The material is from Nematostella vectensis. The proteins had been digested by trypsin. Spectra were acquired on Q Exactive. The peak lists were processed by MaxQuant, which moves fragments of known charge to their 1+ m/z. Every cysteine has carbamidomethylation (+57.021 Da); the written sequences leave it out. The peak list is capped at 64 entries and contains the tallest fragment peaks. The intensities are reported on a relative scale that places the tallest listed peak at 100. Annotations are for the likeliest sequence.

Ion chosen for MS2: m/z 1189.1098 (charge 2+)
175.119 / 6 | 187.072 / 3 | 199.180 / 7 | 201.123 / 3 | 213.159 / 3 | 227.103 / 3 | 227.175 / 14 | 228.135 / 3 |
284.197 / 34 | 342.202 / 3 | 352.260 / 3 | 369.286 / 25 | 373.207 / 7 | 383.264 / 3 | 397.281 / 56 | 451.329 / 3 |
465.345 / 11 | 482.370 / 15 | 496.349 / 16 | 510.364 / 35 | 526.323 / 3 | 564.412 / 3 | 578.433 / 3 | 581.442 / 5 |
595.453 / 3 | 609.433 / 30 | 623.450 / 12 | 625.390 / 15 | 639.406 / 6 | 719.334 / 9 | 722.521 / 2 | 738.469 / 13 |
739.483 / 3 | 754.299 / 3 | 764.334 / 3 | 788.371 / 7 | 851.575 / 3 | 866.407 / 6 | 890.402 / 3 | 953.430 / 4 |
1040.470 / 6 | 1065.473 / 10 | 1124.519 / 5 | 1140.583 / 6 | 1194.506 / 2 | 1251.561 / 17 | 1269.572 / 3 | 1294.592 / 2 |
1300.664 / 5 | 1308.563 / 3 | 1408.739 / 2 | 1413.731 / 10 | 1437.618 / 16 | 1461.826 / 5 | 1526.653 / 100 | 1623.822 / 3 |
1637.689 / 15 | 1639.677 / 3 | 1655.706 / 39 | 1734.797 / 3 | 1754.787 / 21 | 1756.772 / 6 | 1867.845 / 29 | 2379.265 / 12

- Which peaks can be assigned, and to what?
  1526.653 -> y14, 397.281 -> b4, 1655.706 -> y15, 510.364 -> b5, 284.197 -> b3, 1867.845 -> y17, 369.286 -> a4, 1754.787 -> y16, 1251.561 -> y12-18, 1637.689 -> y15-18, 482.370 -> a5, 227.175 -> b2, 623.450 -> b6, 719.334 -> y6, 199.180 -> a2, 866.407 -> y7, 1040.470 -> y9, 953.430 -> y8, 187.072 -> internal GE, 595.453 -> a6, 1269.572 -> y12, 342.202 -> internal LVE, 227.103 -> internal EP, 213.159 -> internal LV, 722.521 -> b7

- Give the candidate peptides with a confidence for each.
  ILGLILVEPCGATSSFKEWGEA
Confidence in the match: 99%

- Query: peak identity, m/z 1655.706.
  m/z 1655.706 is assigned as y15, that is, the last 15 residues (EPCGATSSFKEWGEA), charge 1+.

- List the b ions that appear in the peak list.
  b2, b3, b4, b5, b6 and b7.

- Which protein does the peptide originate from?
  Protein NDRG3 (NEMVEDRAFT_v1g247562, A7SUY2), residues 142 to 163.